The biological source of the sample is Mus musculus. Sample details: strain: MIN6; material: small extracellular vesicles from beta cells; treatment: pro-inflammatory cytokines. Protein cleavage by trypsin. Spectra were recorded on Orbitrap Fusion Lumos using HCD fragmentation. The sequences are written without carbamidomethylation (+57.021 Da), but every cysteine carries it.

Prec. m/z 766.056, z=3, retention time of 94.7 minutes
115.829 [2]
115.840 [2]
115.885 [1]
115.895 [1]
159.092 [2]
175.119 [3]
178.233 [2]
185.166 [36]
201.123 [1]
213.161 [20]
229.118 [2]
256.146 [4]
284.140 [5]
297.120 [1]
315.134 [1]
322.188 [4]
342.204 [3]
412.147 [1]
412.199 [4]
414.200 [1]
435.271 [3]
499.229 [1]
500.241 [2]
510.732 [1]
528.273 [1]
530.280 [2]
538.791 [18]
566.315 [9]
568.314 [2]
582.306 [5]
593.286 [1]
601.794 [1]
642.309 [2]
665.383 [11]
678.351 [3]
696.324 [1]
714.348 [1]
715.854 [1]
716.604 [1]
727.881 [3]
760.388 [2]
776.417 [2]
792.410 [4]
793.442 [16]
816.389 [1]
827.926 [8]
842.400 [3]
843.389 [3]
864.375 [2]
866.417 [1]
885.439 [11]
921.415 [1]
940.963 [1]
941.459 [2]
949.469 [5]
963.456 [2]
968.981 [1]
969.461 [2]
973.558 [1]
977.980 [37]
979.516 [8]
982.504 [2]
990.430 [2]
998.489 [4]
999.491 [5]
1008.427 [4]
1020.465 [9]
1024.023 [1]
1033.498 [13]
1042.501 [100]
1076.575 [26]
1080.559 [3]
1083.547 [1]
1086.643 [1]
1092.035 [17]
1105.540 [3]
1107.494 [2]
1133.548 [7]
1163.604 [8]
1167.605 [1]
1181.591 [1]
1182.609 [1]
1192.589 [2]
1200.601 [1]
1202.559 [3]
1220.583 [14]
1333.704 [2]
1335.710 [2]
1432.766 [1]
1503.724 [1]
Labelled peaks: no ion series assigned
Hits: no peptide assigned
Neutral mass: 2295.146 Da